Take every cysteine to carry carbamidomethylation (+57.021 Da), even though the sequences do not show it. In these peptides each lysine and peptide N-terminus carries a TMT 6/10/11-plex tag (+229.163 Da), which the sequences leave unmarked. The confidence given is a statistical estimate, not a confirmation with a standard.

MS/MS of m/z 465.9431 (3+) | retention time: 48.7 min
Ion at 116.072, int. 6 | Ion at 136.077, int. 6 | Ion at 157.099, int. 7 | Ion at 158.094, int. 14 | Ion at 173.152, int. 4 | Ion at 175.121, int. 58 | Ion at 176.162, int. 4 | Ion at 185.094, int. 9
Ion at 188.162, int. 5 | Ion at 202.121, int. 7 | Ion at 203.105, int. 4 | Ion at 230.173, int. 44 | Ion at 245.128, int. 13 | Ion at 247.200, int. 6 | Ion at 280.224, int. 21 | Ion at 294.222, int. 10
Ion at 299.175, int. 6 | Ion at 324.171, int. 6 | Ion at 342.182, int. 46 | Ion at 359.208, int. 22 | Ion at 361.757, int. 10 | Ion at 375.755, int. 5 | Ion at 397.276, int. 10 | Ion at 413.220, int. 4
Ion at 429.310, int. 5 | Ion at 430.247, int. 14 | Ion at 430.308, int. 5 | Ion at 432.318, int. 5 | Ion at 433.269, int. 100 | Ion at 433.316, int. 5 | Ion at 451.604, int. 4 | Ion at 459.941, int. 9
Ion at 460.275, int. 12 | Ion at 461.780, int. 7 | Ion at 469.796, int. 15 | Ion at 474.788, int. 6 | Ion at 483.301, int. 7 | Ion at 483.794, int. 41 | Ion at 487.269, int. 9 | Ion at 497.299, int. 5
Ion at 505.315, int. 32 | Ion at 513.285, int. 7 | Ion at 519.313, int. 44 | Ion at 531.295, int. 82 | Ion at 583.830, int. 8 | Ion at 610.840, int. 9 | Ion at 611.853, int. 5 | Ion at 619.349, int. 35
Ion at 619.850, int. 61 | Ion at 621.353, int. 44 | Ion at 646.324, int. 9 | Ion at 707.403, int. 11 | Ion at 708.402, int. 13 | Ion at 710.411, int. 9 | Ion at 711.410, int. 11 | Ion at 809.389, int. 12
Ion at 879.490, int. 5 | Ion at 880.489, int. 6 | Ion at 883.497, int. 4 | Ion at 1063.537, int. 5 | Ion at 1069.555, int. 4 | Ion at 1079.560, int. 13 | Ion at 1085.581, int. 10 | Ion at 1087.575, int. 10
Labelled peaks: 175.121 (y_1), 359.208 (y_3), 430.247 (y_4), 531.295 (y_5), 646.324 (y_6), 809.389 (y_7), 294.222 (b_1++), 375.755 (b_2++), 433.269 (b_3++), 483.794 (b_4++), 519.313 (b_5++), 158.094 (y_1-NH3), 245.128 (y_2-NH3), 342.182 (y_3-NH3), 413.220 (y_4-NH3), 513.285 (y_5-H2O), 474.788 (b_4-H2O++), 459.941 (precursor-H2O+++), 157.099 (internal PS-CO), 185.094 (internal PS), 136.077 (Imm-Y), 230.173 (intact tag), 460.275 (precursor-H2O+++ isotope)
Hits:
  KYDTAPSR (confidence 99%)
Modified residues: only the fixed ones
Formula: C56[13C]8H104N14[15N]2O18
Monoisotopic mass: 1394.7924 Da
Error: +10.8 ppm
Backbone bonds with an ion: 6 of 7
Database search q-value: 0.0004
Source protein: Stage 0 sporulation protein A homolog (Dhaf_3021, B8FZY3)
Location: 201-208
Order not fixed by the main ion series: P6-S7

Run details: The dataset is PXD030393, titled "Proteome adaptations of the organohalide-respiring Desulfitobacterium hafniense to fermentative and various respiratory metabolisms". Organism: Desulfitobacterium hafniense DCB-2. Conditions of this sample: strain: DCB-2; material: cells; extract: OFF-Gel peptide fraction; fraction: 12. Protease for the digest: trypsin. Data were collected with HCD fragmentation on Orbitrap Fusion Lumos.